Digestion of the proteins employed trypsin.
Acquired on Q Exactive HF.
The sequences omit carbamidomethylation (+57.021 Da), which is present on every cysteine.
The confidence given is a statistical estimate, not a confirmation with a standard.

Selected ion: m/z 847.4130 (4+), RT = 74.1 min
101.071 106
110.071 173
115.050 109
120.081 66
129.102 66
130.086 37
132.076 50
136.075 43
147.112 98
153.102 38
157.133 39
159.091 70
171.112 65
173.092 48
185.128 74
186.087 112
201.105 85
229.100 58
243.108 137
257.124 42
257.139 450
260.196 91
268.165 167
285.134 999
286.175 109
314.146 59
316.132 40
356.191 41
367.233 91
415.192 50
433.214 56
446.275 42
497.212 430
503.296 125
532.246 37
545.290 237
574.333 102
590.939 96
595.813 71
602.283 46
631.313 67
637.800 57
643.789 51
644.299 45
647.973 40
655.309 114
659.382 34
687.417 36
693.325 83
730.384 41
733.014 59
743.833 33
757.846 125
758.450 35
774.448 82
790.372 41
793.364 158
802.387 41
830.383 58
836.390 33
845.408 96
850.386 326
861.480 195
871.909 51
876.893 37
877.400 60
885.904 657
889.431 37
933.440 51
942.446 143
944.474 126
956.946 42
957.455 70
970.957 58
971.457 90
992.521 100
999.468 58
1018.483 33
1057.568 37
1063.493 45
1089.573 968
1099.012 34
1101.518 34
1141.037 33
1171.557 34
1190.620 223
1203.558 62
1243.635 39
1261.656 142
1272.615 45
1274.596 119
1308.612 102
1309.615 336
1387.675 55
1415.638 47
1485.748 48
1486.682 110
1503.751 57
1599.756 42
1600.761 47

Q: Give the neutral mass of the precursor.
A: 3385.623 Da. Working: subtract the proton mass 1.00728 from the m/z, then multiply by 4.

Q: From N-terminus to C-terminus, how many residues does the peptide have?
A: 32 amino acid residues.

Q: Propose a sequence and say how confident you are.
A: HFPDPPLETHDVEANALGGQATPMSSLAGWIK
Certainty: 90%
Next best: none

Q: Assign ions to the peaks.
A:
ion	m/z
imm(Q)	101.07
imm(H)	110.07
int. GG	115.05
imm(F)	120.08
y1-H2O	129.10
y1-NH3	130.09
y1	147.11
int. AL-CO	157.13
imm(W)	159.09
int. LG	171.11
int. AT	173.09
int. AL	185.13
int. AN	186.09
int. PM-CO	201.11
int. PM	229.10
int. GGQ	243.11
int. ANA	257.12
a2	257.14
y2	260.20
b2	285.13
int. GGQA	314.15
int. PMS	316.13
int. NALG	356.19
y3	446.28
b4	497.21
y4	503.30
y10²⁺	545.29
y5	574.33
b16³⁺	590.94
y11²⁺	595.81
b11²⁺	643.79
y6	687.42
b12²⁺	693.33
b21³⁺	733.01
b13²⁺	757.85
y7	774.45
b14²⁺	793.36
b15²⁺	850.39
y8	861.48
b16-H2O²⁺	876.89
b16-NH3²⁺	877.40
b16²⁺	885.90
b8	933.44
b17²⁺	942.45
b18²⁺	970.96
b18²⁺ 13C	971.46
y9	992.52
b19²⁺	999.47
b20²⁺	1063.49
y10	1089.57
b21²⁺	1099.01
b10	1171.56
y11	1190.62
y12-H2O	1243.64
y12	1261.66
y15-H2O	1485.75
y15	1503.75

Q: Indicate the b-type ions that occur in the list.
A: b2, b4, b8, b10, b11, b12, b13, b14, b15, b16, b17, b18, b19, b20 and b21.